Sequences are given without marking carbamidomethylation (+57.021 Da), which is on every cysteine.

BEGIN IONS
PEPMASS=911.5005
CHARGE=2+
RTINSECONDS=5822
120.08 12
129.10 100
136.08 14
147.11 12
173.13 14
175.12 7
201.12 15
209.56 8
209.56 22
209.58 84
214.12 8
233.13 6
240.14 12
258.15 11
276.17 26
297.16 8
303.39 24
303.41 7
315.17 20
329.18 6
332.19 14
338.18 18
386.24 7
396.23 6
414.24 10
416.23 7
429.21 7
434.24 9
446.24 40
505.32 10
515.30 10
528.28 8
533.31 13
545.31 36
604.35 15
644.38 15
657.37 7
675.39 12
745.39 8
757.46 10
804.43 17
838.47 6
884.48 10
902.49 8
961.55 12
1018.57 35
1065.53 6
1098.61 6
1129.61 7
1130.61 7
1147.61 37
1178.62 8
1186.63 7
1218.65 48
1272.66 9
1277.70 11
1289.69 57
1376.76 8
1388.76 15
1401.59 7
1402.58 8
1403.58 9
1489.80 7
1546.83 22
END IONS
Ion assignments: y1 147.11, y3 332.19, y4 446.24, y5 545.31, y6 644.38, y7 757.46, y9 961.55, y10 1018.57, y11 1147.61, y12 1218.65, y13 1289.69, y14 1388.76, y15 1489.80, y16 1546.83, b2 276.17, b4 434.24, b5 533.31, b6 604.35, b7 675.39, b8 804.43, b11 1065.53, b12 1178.62, b13 1277.70, b14 1376.76, y1-H2O 129.10, y2-NH3 258.15, y3-NH3 315.17, y4-NH3 429.21, y5-NH3 528.28, y11-H2O 1129.61, y13-NH3 1272.66, b4-H2O 416.23, b5-H2O 515.30, b7-H2O 657.37, a5 505.32, prec-H2O++ 902.49, internal TV-CO 173.13, internal TV 201.12, internal VN 214.12, internal GTVA 329.18, internal KGTV 386.24, Imm-F 120.08, y11-H2O M+1 1130.61
Ranking: {"FKGTVAAEGGFLVVNGQK": "high, 99%"}
PTMs: none | Elemental formula: C83H132N22O24 | Calculated monoisotopic mass: 1820.9785 Da | Bond coverage: 14 of 17 | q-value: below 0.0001 | Order not fixed by the main ion series: F1-K2, G10-F11, G16-Q17

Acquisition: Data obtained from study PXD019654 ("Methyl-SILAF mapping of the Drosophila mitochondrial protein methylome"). Taxon: Drosophila melanogaster. enzyme=trypsin. These are HCD spectra.